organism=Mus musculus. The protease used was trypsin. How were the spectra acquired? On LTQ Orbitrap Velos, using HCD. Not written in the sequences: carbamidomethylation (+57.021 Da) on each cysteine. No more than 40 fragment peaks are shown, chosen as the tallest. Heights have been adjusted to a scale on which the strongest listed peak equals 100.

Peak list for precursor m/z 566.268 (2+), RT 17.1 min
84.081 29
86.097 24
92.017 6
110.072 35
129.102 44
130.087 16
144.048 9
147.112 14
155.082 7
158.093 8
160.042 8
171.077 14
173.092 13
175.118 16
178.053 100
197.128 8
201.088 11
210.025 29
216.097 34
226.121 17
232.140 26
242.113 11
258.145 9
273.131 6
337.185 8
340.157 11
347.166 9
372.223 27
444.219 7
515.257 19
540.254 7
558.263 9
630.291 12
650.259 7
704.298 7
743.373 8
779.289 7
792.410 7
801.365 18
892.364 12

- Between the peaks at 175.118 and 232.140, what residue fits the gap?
  The step is 57.022; glycine (G) has residue mass 57.021 and matches it.

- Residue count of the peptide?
  Number of residues: 11.

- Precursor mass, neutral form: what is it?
  1130.521 Da; that is (m/z − 1.00728) times 2.

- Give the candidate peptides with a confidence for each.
  STAEIDAPDGR (very strong, 99%)

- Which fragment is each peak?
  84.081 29 ?
86.097 24 imm. L/I
92.017 6 ?
110.072 35 ?
129.102 44 ?
130.087 16 ?
144.048 9 ?
147.112 14 ?
155.082 7 ?
158.093 8 y1-NH3
160.042 8 ?
171.077 14 b2-H2O
173.092 13 ?
175.118 16 y1
178.053 100 ?
197.128 8 ?
201.088 11 ?
210.025 29 ?
216.097 34 ?
226.121 17 ?
232.140 26 y2
242.113 11 b3-H2O
258.145 9 ?
273.131 6 ?
337.185 8 ?
340.157 11 ?
347.166 9 y3
372.223 27 ?
444.219 7 y4
515.257 19 y5
540.254 7 ?
558.263 9 ?
630.291 12 ?
650.259 7 ?
704.298 7 ?
743.373 8 y7
779.289 7 ?
792.410 7 ?
801.365 18 ?
892.364 12 ?